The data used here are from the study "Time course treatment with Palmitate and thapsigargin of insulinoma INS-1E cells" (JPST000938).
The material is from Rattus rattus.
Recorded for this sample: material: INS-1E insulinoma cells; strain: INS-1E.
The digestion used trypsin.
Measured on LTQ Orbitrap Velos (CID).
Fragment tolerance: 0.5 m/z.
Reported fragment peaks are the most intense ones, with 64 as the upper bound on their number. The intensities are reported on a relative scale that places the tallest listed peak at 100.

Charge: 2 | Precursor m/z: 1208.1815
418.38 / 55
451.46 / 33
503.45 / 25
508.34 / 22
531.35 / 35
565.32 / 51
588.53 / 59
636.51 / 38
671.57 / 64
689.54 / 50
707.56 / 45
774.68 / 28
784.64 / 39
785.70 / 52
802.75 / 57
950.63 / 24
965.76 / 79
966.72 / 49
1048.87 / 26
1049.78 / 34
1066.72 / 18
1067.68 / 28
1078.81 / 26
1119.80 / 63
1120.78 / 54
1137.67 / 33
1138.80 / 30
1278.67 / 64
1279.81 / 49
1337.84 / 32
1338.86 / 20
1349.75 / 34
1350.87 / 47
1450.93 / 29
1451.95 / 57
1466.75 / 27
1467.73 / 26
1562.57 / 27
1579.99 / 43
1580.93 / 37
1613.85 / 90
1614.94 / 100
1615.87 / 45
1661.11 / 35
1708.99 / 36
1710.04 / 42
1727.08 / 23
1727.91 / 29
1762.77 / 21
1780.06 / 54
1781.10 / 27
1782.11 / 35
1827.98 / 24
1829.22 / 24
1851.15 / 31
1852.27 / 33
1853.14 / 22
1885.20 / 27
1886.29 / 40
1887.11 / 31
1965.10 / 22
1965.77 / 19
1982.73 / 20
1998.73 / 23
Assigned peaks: 451.46 y1 +K[+304.2054] | 508.34 y2 +G | 565.32 y3 +G | 636.51 y4 +A | 707.56 y5 +A | 1078.81 y8 +EIE | 1278.67 y10 +AE | 1349.75 y11 +A | 1450.93 y12 +T | 1613.85 y13 +Y | 1727.08 y14 +I | 1827.98 y15 +T | 1885.20 y16 +G | 418.38 b1 +[+304.2054]-L | 531.35 b2 +L | 588.53 b3 +G | 689.54 b4 +T | 802.75 b5 +I | 965.76 b6 +Y | 1066.72 b7 +T | 1137.67 b8 +A | 1337.84 b10 +AE | 1466.75 b11 +E | 1579.99 b12 +I | 1708.99 b13 +E | 1780.06 b14 +A | 1851.15 b15 +A | 1965.10 b17 +GG | 671.57 b4-H2O | 784.64 b5-H2O | 1119.80 b8-H2O | 503.45 a2 | 774.68 a5 | 966.72 b6 iso1 | 1120.78 b8-H2O iso1 | 1279.81 y10 iso1 | 1338.86 b10 iso1 | 1467.73 b11 iso1 | 1580.93 b12 iso1 | 1614.94 y13 iso1 | 1727.91 y14 iso1 | 1781.10 b14 iso1 | 1852.27 b15 iso1
Interpretation: [+304.2054]-LLGTIYTAAEEIEAAGGK[+304.2054] (99%)
Modified residues: an iTRAQ 8-plex tag on the N-terminus and an iTRAQ 8-plex tag on K18
Formula: C94[13C]14H179N25[15N]2O34
Monoisotopic mass: 2414.3518 Da
Error: -1.4 ppm
Explained intensity: 72%
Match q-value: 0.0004